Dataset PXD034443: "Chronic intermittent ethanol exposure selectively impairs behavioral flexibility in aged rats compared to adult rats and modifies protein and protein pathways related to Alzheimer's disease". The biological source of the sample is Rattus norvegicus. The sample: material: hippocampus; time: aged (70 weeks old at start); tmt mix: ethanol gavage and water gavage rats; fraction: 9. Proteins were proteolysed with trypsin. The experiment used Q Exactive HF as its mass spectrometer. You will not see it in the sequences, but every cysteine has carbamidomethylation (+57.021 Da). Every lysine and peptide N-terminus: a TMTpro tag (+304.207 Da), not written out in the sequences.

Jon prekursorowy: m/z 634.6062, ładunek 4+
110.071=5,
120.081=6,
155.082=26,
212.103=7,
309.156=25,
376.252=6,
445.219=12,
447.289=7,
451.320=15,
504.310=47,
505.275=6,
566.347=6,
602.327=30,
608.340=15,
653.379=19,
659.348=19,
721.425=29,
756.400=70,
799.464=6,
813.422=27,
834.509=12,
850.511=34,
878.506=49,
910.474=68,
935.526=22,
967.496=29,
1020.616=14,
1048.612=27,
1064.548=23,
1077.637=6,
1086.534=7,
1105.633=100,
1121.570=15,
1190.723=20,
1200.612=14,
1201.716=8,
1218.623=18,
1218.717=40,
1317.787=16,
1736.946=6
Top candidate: AAGPPT(-18.01)PGLGLVPGPGPGPGPGSVSR [unlikely, 25%]
Assigned peaks:
155.082	int GP
212.103	int GPG
309.156	int PGPG
376.252	b1+
447.289	b2+
504.310	b3+
505.275	y5+
602.327	y6+
659.348	y7+
756.400	y8+
813.422	y9+
850.511	a7+
878.506	b7+
910.474	y10+
935.526	b8+
967.496	y11+
1020.616	a9+
1048.612	b9+
1064.548	y12+
1077.637	a10+
1105.633	b10+
1121.570	y13+
1190.723	a11+
1200.612	y14-H2O+
1218.623	y14+
1218.717	b11+
1317.787	b12+
1736.946	y20-H2O+